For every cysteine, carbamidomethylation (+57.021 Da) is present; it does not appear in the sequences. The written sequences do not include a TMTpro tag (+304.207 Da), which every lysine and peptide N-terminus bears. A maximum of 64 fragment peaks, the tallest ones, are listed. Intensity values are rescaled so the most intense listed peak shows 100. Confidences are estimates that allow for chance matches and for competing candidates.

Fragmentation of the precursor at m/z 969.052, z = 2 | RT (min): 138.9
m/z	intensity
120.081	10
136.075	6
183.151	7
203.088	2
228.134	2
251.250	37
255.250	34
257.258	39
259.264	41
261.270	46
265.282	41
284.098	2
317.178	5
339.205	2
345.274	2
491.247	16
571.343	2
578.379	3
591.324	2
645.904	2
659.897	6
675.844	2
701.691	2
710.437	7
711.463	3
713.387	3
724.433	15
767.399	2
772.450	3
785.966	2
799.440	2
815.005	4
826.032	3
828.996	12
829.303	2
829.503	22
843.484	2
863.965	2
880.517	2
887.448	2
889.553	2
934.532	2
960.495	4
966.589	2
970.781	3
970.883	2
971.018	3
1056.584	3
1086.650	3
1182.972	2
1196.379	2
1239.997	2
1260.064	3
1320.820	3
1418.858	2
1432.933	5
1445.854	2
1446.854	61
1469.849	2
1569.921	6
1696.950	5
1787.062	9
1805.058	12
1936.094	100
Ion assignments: y(4) 491.247, b(5)²⁺ 578.379, b(6)²⁺ 659.897, b(7) 1446.854, b(8)²⁺ 772.450, b(9)²⁺ 828.996, b(10)-NH3 1787.062, a(7) 1418.858, imm. F 120.081, imm. Y 136.075, b(9)²⁺ iso1 829.503
Top candidate: KYAALYQPLFD
Probability: 0.90
Alternative assignments: none
Mods: only the fixed ones
Formula: C81[13C]14H143N15[15N]4O23
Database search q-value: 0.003
Precursor neutral mass: 1936.089 Da
Order taken from the database: K1-L5, F10-D11

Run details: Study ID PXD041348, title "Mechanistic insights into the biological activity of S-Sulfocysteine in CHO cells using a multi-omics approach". Organism: Cricetulus griseus. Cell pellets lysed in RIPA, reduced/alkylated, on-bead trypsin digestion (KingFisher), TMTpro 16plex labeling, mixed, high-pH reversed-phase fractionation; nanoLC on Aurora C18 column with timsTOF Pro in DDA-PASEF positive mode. Recorded for this sample: run type: fraction series; strain: CHO-K1 GS; material: cells; extract: tryptic peptides, high pH reversed-phase fraction; fraction: fraction 4. The protease used was trypsin. The peptides were measured on timsTOF Pro.